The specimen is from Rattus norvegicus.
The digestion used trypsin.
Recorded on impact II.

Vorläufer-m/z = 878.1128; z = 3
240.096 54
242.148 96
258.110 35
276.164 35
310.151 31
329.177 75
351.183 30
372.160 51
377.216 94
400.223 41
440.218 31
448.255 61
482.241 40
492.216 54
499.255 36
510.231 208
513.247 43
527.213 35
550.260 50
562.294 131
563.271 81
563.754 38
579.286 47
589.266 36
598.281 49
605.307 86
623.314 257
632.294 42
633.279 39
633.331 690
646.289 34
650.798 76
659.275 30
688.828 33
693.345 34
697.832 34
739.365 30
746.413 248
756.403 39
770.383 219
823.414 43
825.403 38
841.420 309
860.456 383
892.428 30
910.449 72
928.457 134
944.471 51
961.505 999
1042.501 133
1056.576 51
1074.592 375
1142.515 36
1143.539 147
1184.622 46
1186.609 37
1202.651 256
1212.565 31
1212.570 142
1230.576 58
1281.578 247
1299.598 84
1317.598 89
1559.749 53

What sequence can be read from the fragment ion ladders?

Given a precursor m/z of 878.1128 and a charge of 3+, the neutral mass equals 2631.317 Da.

From the C-terminus, the y series, with water plus one proton (19.018) as its origin:
y2 276.164: +257.146 = a gap consistent with E + K, or R + T
y3 377.216: +101.052 = T
y4 448.255: +71.039 = A
y5 562.294: +114.039 = N
y6 633.331: +71.037 = A
y7 746.413: +113.082 = L/I
y8 860.456: +114.043 = N
y9 961.505: +101.049 = T
y10 1074.592: +113.087 = L/I
y11 1202.651: +128.059 = Q
Final y -> MH+: 1429.67 = a gap (residues unknown)

From a start of one proton (1.007), the b ions read from the N-terminal end:
b(n) 510.231: +509.224 = a gap (residues unknown)
b(n) 623.314: +113.083 = L/I
b(n) 770.383: +147.069 = F
b(n) 841.420: +71.037 = A
b(n) 928.457: +87.037 = S
b(n) 1042.501: +114.044 = N
b(n) 1143.539: +101.038 = T
b(n) 1230.576: +87.037 = S
b(n) 1317.598: +87.022 = S

Across the two ladders, b 1317.598 to the complement of y 1202.651: 113.08 = L/I

Combined: {509.224}LFASNTSSLQLTNLANAT{257.146}. These steps give only the mass of each gap. Leu and Ile weigh the same, so both are written L.

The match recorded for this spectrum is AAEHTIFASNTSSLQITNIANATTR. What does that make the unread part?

AAEHT accounts for the 509.224 gap (calc. 509.223).
TR accounts for the 257.146 gap (calc. 257.149).
The peptide's calculated mass is 2631.325 Da.

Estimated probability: 0.99
Peak identities:
242.15  int. LQ
276.16  y2
377.22  y3
448.26  y4
492.22  b5-H2O
510.23  b5
562.29  y5
563.27  b11-H2O^2
605.31  b6-H2O
623.31  b6
633.33  y6
650.80  b13-NH3^2
746.41  y7
770.38  b7
823.41  b8-H2O
841.42  b8
860.46  y8
910.45  b9-H2O
928.46  b9
944.47  y9-NH3
961.51  y9
1042.50  b10
1056.58  y10-H2O
1074.59  y10
1143.54  b11
1202.65  y11
1212.57  b12-H2O
1230.58  b12
1299.60  b13-H2O
1317.60  b13